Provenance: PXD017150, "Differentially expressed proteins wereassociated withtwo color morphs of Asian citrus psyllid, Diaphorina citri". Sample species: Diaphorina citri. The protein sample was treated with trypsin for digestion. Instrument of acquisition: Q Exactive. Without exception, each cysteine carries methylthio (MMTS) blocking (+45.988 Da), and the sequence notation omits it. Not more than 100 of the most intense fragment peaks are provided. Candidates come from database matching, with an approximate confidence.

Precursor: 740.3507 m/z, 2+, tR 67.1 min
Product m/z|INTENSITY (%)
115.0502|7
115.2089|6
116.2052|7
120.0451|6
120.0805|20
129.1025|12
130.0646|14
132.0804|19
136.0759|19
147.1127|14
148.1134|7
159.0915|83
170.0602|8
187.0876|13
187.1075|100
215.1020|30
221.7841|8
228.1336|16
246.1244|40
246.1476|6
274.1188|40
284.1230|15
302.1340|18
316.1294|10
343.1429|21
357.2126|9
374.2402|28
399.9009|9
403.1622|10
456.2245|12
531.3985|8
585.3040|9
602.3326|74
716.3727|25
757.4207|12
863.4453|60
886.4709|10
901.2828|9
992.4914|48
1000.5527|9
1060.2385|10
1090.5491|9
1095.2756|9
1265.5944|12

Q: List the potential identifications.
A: DVSWEFNPMNLK
Chance of being right: 0.99

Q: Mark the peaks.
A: immonium F 120.0805, y_1-H2O 129.1025, y_1 147.1127, immonium W 159.0915, a_2 187.1075, b_2 215.1020, internal-NL 228.1336, internal-SW-CO 246.1244, internal-SW 274.1188, b_3-H2O 284.1230, b_3 302.1340, internal-WE 316.1294, internal-NPM 343.1429, y_3-NH3 357.2126, y_3 374.2402, internal-SWE 403.1622, internal-PMNL 456.2245, y_5-NH3 585.3040, y_5 602.3326, y_6 716.3727, y_7 863.4453, y_8 992.4914, y_10 1265.5944

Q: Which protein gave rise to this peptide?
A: H(+)-transporting two-sector ATPase (LOC103507511, A0A1S3CY29), residues 129 to 140.